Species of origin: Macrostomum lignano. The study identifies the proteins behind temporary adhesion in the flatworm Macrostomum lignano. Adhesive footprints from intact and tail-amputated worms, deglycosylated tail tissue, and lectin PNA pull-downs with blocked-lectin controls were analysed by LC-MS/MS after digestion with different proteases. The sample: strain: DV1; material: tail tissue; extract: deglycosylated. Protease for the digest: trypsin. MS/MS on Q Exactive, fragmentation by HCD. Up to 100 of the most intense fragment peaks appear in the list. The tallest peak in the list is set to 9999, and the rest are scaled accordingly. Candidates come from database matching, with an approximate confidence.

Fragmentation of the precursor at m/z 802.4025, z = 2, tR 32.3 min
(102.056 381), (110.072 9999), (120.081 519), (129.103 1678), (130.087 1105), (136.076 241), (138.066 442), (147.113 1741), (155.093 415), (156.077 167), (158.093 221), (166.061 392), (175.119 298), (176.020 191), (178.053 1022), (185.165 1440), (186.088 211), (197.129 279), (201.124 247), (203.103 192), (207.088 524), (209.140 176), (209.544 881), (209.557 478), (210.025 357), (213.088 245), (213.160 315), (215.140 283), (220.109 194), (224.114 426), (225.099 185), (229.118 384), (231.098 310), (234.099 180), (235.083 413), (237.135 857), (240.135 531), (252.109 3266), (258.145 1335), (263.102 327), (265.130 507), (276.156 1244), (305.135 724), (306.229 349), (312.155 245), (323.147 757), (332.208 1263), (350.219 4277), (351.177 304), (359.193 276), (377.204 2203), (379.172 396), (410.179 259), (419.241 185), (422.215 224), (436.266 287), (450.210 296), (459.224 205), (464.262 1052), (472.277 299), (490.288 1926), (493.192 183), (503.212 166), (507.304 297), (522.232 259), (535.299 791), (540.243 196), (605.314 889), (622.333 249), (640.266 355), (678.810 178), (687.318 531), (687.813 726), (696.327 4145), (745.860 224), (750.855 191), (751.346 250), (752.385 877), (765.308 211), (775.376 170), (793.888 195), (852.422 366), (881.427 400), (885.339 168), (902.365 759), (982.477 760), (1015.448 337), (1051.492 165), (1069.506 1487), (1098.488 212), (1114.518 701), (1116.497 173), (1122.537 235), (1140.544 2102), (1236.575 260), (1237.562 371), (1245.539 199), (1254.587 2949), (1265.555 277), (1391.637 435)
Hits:
#1 LVHNASTEFDLTEK - 99%
Error: +0.9 ppm; Matched intensity: 81%; Bond coverage: 13 of 13; Measured neutral mass: 1602.790 Da
Peak labels:
Imm-H 110.072
b3+ 350.219
y12++ 696.327
internal HN 252.109
y11+ 1254.587
y3+ 377.204
y10+ 1140.544
y4+ 490.288
y1+ 147.113
y1-H2O+ 129.103
y9+ 1069.506
a2+ 185.165
y2-H2O+ 258.145
b3-H2O+ 332.208
y2+ 276.156
y1-NH3+ 130.087
b4+ 464.262
y5+ 605.314
y6+ 752.385
internal VH 237.135
b5+ 535.299
y8+ 982.477
internal HNA 323.147
y12-NH3++ 687.813
b10+ 1114.518
y12-H2O++ 687.318
Imm-F 120.081
y12+ 1391.637
internal HN-CO 224.114
y7+ 881.427
internal DL 229.118
Imm-E 102.056
y11-NH3+ 1237.562
b8+ 852.422
internal FD 263.102
b2+ 213.160
internal TE 231.098
internal VHN 351.177
y4-H2O+ 472.277
a5+ 507.304
a4+ 436.266
internal LT 215.140
internal LT-H2O 197.129
y3-H2O+ 359.193
y11-H2O+ 1236.575
internal HNAS 410.179
b6+ 622.333
internal DL-CO 201.124
internal TE-H2O 213.088
y10-H2O+ 1122.537
y13++ 745.860
internal VHNA 422.215
internal NA-CO 158.093
internal NA 186.088
p-NH3++ 793.888
internal TE-CO 203.103
internal TEFD 493.192
internal VH-CO 209.140
y9-H2O+ 1051.492